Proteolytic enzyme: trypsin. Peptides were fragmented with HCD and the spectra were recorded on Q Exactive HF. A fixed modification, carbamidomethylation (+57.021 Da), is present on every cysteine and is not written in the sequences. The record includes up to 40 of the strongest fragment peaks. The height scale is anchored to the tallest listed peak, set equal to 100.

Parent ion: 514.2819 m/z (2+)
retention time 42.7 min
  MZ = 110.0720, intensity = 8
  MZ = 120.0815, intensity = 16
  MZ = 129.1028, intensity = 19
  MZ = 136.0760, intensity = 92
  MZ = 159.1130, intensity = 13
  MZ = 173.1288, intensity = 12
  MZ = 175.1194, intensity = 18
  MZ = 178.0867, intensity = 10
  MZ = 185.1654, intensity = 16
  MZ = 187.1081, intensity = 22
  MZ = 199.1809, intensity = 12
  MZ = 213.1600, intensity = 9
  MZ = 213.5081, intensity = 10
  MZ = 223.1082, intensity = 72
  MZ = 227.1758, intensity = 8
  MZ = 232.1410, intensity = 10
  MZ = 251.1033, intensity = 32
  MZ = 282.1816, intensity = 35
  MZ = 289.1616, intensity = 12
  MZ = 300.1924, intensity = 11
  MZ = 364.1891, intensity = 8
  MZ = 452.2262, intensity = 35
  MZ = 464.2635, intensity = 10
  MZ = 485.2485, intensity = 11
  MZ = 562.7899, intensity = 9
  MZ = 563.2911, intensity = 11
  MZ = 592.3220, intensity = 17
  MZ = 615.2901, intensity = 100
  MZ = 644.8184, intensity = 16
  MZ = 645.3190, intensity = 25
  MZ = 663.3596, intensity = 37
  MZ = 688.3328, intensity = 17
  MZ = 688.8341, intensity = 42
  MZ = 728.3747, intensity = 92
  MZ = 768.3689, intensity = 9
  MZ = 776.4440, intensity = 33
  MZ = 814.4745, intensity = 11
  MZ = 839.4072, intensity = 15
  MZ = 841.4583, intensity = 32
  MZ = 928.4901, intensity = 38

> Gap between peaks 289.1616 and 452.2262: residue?
Gap 163.0646: tyrosine (Y), residue mass 163.0633.

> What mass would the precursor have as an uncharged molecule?
Evaluating 2 × (m/z − 1.00728) gives 1026.549 Da.

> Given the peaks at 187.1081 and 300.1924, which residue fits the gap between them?
Observed difference: 113.0843. Matching residue: leucine or isoleucine (L/I). Residue mass: 113.0841.

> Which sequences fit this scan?
VSILYYGGR
Conf.: secure

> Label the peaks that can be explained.
615.2901 [y5] | 728.3747 [y6] | 136.0760 [Imm-Y] | 928.4901 [y8] | 282.1816 [b3-H2O] | 452.2262 [y4] | 841.4583 [y7] | 187.1081 [b2] | 175.1194 [y1] | 159.1130 [a2] | 289.1616 [y3] | 199.1809 [internal IL-CO] | 300.1924 [b3] | 232.1410 [y2] | 227.1758 [internal IL]

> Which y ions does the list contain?
y1, y2, y3, y4, y5, y6, y7 and y8.

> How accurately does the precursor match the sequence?
From the calculated m/z, 514.2822, an error of -0.6 ppm follows.

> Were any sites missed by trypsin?
Zero missed sites.